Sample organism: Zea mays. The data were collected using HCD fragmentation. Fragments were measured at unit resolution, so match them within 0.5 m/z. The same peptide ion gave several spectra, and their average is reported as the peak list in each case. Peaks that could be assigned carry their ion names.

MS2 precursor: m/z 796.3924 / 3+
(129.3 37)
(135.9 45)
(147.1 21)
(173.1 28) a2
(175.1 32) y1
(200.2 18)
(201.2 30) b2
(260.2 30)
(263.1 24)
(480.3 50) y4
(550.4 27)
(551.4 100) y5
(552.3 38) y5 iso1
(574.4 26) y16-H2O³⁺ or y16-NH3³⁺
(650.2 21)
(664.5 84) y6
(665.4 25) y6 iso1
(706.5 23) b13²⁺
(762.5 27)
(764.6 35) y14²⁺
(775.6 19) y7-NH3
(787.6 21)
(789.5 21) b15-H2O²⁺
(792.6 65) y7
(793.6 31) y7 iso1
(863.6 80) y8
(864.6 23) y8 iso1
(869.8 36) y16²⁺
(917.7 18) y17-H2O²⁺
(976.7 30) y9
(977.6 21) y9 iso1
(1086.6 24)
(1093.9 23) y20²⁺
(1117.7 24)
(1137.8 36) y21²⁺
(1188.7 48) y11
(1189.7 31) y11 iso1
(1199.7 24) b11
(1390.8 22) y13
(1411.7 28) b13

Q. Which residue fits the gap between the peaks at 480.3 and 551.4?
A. Subtraction gives 71.1, which matches the residue mass of alanine (A) (71.0).

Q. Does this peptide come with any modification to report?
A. No modification to report.

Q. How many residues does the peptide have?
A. The peptide has 22 residues.

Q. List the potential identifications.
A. LSGDYNPLHSDPDIAQLAGFTR
Chance of being right: 0.99

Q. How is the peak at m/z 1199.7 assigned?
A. The peak at m/z 1199.7 comes from b11, that is, the first 11 residues (LSGDYNPLHSD), charge 1+.

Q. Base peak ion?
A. Ion: y5. m/z: 551.4. Corresponds to the last 5 residues (AGFTR), charge 1+.

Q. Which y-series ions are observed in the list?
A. y1, y4, y5, y6, y7, y8, y9, y11, y13, y14, y16, y20 and y21.

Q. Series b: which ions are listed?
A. b2, b11 and b13.